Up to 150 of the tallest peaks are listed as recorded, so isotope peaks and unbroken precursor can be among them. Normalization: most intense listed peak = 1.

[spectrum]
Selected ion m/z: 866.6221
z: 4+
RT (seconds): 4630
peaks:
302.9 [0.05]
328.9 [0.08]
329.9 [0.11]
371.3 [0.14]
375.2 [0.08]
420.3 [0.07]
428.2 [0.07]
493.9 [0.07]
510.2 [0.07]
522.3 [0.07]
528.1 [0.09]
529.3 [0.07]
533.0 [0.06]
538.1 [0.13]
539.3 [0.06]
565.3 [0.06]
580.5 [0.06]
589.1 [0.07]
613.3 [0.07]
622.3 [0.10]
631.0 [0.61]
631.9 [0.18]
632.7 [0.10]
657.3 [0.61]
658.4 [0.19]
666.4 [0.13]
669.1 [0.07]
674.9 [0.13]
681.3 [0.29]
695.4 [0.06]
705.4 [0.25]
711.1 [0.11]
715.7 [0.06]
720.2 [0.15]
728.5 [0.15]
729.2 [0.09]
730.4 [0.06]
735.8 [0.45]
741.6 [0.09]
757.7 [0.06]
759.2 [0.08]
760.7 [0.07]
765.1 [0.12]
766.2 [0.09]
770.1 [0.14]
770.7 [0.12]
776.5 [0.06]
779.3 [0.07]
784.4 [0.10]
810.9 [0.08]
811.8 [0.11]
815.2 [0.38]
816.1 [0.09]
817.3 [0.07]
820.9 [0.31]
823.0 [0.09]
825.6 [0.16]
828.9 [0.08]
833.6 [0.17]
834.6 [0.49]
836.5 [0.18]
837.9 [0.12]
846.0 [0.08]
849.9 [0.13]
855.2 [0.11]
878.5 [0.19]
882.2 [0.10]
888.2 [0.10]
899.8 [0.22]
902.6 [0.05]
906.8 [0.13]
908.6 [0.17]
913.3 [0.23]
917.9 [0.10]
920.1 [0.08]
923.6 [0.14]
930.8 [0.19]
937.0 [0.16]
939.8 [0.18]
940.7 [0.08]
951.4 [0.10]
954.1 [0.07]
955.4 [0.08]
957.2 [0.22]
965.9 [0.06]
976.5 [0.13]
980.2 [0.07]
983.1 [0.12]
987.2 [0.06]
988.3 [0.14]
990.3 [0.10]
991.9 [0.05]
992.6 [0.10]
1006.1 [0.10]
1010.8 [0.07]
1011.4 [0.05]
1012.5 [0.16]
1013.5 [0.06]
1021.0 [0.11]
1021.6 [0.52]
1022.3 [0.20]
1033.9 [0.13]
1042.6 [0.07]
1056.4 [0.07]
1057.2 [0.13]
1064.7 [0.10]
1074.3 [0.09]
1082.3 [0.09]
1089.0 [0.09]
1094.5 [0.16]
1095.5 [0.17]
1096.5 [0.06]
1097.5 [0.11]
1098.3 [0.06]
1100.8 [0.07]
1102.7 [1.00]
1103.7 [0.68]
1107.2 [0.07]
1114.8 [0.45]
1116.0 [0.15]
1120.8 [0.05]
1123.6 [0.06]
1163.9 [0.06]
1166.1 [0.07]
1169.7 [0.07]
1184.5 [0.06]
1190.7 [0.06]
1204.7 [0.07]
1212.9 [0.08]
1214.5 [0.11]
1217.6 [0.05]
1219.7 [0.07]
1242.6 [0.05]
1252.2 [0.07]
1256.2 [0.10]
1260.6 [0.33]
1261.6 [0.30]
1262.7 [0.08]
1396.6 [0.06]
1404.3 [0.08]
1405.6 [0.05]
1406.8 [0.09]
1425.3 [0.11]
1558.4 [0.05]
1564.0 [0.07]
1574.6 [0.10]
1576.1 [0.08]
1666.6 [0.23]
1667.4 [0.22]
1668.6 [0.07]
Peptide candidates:
1. [+304.2071]-DGPMC[+47.9847]MHDNQGGAPNYYPNSFSAPEQQR: less likely, 35%
2. anything else: more likely than not, 65%
Neutral mass: 3462.459 Da
Fragment annotation:
y5 657.3
y6 728.5
y7 815.2
y11 1260.6
y11^2+ 631.0
y18^2+ 991.9
b1 420.3
b4 705.4
b6 987.2
b11^2+ 770.1
b13 1666.6
b14^2+ 882.2
b16^2+ 1021.0
b17^2+ 1102.7
b23^2+ 1404.3
y12-H2O 1405.6
y5 iso1 658.4
y7 iso1 816.1
y11 iso1 1261.6
b13 iso1 1667.4

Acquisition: The sample derives from Mus musculus. Sample conditions: material: liver; mixed channels: liver from 8 mouse strains (129S1/SvImJ, A/J, C57BL/6J, CAST/EiJ, NOD/ShiLtJ, NZO/HlLtJ, PWK/PhJ, WSB/EiJ). Digested with trypsin. Mass spectrometer: Orbitrap Eclipse. Fragmentation method: CID. The fragment scans are low resolution (about ±0.5 m/z).